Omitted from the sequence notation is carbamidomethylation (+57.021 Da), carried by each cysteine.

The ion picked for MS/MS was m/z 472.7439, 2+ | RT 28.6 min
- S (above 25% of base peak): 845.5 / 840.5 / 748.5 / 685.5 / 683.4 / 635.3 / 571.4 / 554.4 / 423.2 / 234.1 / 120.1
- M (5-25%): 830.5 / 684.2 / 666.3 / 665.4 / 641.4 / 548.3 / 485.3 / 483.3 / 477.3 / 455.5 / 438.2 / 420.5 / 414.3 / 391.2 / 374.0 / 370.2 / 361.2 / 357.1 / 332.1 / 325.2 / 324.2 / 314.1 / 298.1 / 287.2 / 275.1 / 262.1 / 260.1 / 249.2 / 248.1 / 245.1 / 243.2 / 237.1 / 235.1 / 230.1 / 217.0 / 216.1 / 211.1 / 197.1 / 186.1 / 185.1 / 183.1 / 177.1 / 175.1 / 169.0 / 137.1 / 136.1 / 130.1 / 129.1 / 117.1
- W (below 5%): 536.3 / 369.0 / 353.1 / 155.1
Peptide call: NFEALNAR[+10.0083]
Estimated probability: 99%
PTMs: a heavy SILAC label on R8
Theoretical neutral mass: 943.4751 Da
Share of listed intensity explained: 39%
Bond coverage: 6 of 7
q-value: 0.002
Organism: Homo sapiens
Observed mass: 943.473 Da
Order not fixed by the main ion series: N6-A7
Interpreted peaks:
y1 +R[+10.0083] 185.1
y3 +NA 370.2
y4 +L 483.3
y5 +A 554.4
y6 +E 683.4
y7 +F 830.5
b2 +NF 262.1
b3 +E 391.2
y5-18 536.3
y6-18 665.4
b2-17 245.1
a2 234.1
Imm-F 120.1
y6+i 684.2

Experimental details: The biological material was derived from Homo sapiens. Sample details: strain: HEK293 Flp-In T-REx; material: whole cell lysate; medium: SILAC DMEM high glucose with 10% dialyzed FBS; time: 72 h after siRNA transfection; silac mix: TRABD siRNA versus non-targeting siRNA. Proteolytic enzyme: trypsin. Mass spectrometer: Orbitrap Ascend. Fragmentation method: HCD. MS2 resolution: low (0.5 m/z tolerance).